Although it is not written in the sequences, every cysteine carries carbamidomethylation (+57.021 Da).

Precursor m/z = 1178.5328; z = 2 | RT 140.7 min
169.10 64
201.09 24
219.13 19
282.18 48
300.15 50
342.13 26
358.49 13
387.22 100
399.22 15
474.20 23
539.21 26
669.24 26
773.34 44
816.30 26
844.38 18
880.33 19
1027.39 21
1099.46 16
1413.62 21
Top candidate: AEVVMQDVAPNPDDPEDFPALS
Probability: 90%
Alternative assignments: -
Chemical formula: C102H154N24O38S; Calculated monoisotopic mass: 2355.0577 Da; Precursor mass error: -2.8 ppm; Cleavages seen: 7 of 21; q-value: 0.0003; Measured neutral mass: 2355.051 Da; Order not shown by the fragments: A1-E2, M5-D7, V8-A9, P10-F18, P19-A20, L21-S22
Peak annotations: 387.22 = y4, 169.10 = int. AP, 300.15 = b3, 282.18 = int. PAL, 773.34 = b7, 539.21 = int. PNPDD, 342.13 = int. DPE, 669.24 = int. PDDPED, 201.09 = b2, 474.20 = int. VMQD, 1413.62 = y13, 219.13 = y2, 399.22 = b4

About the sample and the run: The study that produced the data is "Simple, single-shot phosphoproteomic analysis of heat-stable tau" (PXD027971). Organisms in this study: Macaca mulatta and Rattus norvegicus. The sample: material: dorsolateral prefrontal cortex; time: 7 years of age; age group: young; extract: heat-stable fraction, total lysate (unenriched). enzyme=trypsin. MS used: Q Exactive.